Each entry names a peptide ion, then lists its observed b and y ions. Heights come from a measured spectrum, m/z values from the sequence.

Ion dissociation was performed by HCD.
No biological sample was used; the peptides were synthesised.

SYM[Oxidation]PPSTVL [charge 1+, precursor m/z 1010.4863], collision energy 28
398.14 3 b3
495.19 2 b4
516.30 4 y5
613.36 100 y6
760.39 7 y7
780.32 4 b7
879.39 6 b8

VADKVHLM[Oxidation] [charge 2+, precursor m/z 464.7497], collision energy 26
166.05 89 y1
171.11 39 b2
279.14 28 y2
286.14 7 b3
325.68 4 b6^2
379.70 24 y6^2
382.23 11 b7^2
414.23 9 b4
415.22 83 y7^2
416.20 24 y3
513.30 11 b5
515.26 13 y4
643.36 17 y5
650.36 37 b6
758.39 100 y6
763.45 54 b7
829.42 61 y7

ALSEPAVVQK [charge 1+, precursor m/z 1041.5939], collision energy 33
147.11 6 y1
185.13 7 b2
272.16 7 b3
275.17 20 y2
374.24 42 y3
401.20 12 b4
473.31 26 y4
498.26 6 b5
544.35 3 y5
569.29 20 b6
641.40 100 y6
668.36 30 b7
767.43 12 b8
770.44 8 y7
857.47 12 y8

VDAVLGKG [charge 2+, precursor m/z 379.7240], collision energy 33
204.13 55 y2
215.10 88 b2
261.16 100 y3
286.14 93 b3
374.24 86 y4
385.21 1 b4
473.31 19 y5
544.35 32 y6
659.37 36 y7

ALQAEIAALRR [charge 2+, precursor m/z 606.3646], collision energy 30
175.12 100 y1
185.13 30 b2
293.69 2 y5^2
313.19 51 b3
331.22 3 y2
350.23 37 y6^2
384.22 23 b4
414.76 8 y7^2
444.30 7 y3
450.27 13 y8^2
513.27 33 b5
514.30 77 y9^2
515.34 13 y4
570.85 23 y10^2
586.38 34 y5
626.35 11 b6
697.39 10 b7
699.46 30 y6
828.51 24 y7
899.54 36 y8
1027.60 12 y9
1037.61 69 b10

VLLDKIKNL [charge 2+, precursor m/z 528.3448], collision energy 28
213.16 68 b2
246.14 13 y2
326.24 6 b3
365.73 2 y6^2
374.24 15 y3
422.27 38 y7^2
441.27 6 b4
462.80 15 b8^2
478.81 43 y8^2
487.32 8 y4
569.37 6 b5
615.42 13 y5
682.45 15 b6
730.45 40 y6
810.54 9 b7
843.53 100 y7
956.61 13 y8

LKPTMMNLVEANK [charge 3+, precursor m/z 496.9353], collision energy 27
147.11 11 y1
242.19 25 b2
261.16 14 y2
280.66 11 y5^2
332.19 23 y3
337.20 4 y6^2
394.22 1 y7^2
408.71 8 b7^2
459.74 4 y8^2
461.24 95 y4
465.25 5 b8^2
525.26 2 y9^2
560.30 100 y5
571.33 12 b5
624.31 41 y11^2
673.39 24 y6
702.37 11 b6
787.43 27 y7
816.41 35 b7
918.47 8 y8
929.49 20 b8
1049.51 5 y9
1150.56 3 y10

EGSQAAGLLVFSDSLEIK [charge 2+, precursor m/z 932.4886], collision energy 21
147.11 17 y1
260.20 13 y2
389.24 16 y3
473.20 30 b5
544.24 36 b6
589.36 16 y5
601.26 11 b7
704.38 11 y6
714.34 19 b8
791.41 48 y7
827.43 34 b9
926.49 44 b10
938.48 100 y8
1037.55 76 y9
1073.56 12 b11
1150.64 95 y10
1160.59 24 b12
1263.72 21 y11
1320.74 88 y12
1391.78 56 y13
1462.82 22 y14

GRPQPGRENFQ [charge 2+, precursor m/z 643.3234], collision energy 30
147.08 27 y1
214.13 89 b2
294.14 14 y2
311.18 5 b3
375.21 11 b7^2
408.19 3 y3
424.21 6 y7^2
439.24 27 b4
439.73 18 b8^2
488.24 9 y8^2
496.75 17 b9^2
536.76 39 y9^2
570.29 30 b10^2
614.81 7 y10^2
750.35 3 y6
847.41 50 y7
975.46 19 y8
1072.52 100 y9

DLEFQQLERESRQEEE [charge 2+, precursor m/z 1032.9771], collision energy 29
148.06 2 y1
229.12 8 b2
358.16 13 b3
505.23 4 b4
531.74 6 y8^2
633.29 2 b5
690.31 2 y5
716.84 3 y11^2
761.35 3 b6
766.38 15 b12^2
777.34 19 y6
780.87 3 y12^2
830.41 5 b13^2
854.40 32 y13^2
874.43 4 b7
894.93 24 b14^2
906.38 5 y7
918.92 4 y14^2
959.45 33 b15^2
975.46 100 y15^2
1003.47 4 b8
1062.48 7 y8
1159.57 4 b9
1288.62 7 b10

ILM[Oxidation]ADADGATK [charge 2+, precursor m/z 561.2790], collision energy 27
147.11 3 y1
227.18 36 b2
248.16 4 y2
374.21 13 b3
376.22 11 y4
445.25 2 b4
448.19 48 y9^2
491.25 4 y5
504.74 56 y10^2
560.27 2 b5
562.28 12 y6
677.31 24 y7
748.35 65 y8
895.38 100 y9
1008.47 12 y10

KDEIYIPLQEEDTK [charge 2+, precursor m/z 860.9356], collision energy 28
147.11 4 y1
244.13 15 b2
248.16 16 y2
363.19 5 y3
373.17 9 b3
486.26 15 b4
492.23 5 y4
649.32 20 b5
749.33 6 y6
762.40 45 b6
859.46 2 b7
862.42 3 y7
959.47 100 y8
972.54 2 b8
1072.55 21 y9
1235.62 17 y10
1348.70 2 y11

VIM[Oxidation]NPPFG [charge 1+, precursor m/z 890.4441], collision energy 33
213.16 4 b2
223.11 3 y2
320.16 20 y3
360.20 8 b3
417.21 100 y4
474.24 8 b4
531.26 6 y5
571.29 1 b5

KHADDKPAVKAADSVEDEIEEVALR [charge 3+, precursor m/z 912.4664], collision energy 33
175.12 100 y1
266.16 52 b2
288.20 18 y2
337.20 30 b3
359.24 27 y3
452.23 27 b4
458.31 33 y4
481.76 27 b9^2
545.80 15 b10^2
567.25 45 b5
581.32 18 b11^2
587.35 36 y5
616.84 21 b12^2
651.33 9 y11^2
674.35 15 b13^2
694.85 9 y12^2
695.35 33 b6
716.39 45 y6
717.87 15 b14^2
767.40 18 b15^2
829.48 45 y7
887.45 21 y16^2
936.98 15 y17^2
953.96 15 b18^2
958.52 58 y8
962.51 33 b9
1021.03 15 y19^2
1073.55 67 y9
1085.07 15 y20^2
1142.59 12 y21^2
1202.59 76 y10
1235.62 18 y23^2
1301.66 15 y11
1388.69 33 y12
1503.72 18 y13